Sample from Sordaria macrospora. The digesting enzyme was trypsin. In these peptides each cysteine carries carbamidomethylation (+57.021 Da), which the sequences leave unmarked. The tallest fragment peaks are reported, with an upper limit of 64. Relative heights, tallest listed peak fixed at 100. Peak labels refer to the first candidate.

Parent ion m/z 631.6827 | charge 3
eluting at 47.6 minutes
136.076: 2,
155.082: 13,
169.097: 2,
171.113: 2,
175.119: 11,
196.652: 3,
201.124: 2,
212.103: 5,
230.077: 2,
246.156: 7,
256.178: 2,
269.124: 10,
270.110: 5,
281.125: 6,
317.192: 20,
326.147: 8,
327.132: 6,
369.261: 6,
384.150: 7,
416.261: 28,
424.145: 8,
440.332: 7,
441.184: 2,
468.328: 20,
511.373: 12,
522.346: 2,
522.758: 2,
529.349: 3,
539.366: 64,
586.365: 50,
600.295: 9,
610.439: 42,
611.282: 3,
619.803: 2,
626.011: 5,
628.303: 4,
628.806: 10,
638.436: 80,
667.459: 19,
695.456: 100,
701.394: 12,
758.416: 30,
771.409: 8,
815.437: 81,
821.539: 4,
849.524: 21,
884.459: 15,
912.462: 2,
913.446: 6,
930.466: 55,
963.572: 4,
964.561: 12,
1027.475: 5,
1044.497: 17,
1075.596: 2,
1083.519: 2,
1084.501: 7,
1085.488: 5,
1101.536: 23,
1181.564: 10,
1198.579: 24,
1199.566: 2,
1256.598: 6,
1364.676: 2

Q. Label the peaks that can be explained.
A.
175.12  y1+
246.16  y2+
317.19  y3+
416.26  y4+
529.35  y5+
586.37  y6+
701.39  y7+
758.42  y8+
815.44  y9+
930.47  y10+
1044.50  y11+
522.76  y11++
1101.54  y12+
1198.58  y13+
628.30  y14++
256.18  b2+
369.26  b3+
468.33  b4+
539.37  b5+
638.44  b6+
695.46  b7+
849.52  b9+
963.57  b10+
1364.68  b15+
912.46  y10-H2O+
913.45  y10-NH3+
1027.48  y11-NH3+
1083.52  y12-H2O+
1084.50  y12-NH3+
1181.56  y13-NH3+
522.35  b5-NH3+
440.33  a4+
511.37  a5+
610.44  a6+
667.46  a7+
821.54  a9+
626.01  prec-NH3+++
155.08  internal GP
171.11  internal VA
212.10  internal GPG
230.08  internal NN(+0.98)
269.12  internal PGN
326.15  internal GPGN
384.15  internal PGNN(+0.98)

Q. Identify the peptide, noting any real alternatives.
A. RVLVAVGPGNN(+0.98)GGDGLVAAR - secure

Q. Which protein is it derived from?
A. NAD(P)H-hydrate epimerase (SMACR_08493, A0A8S8ZNB9), residues 52 to 71.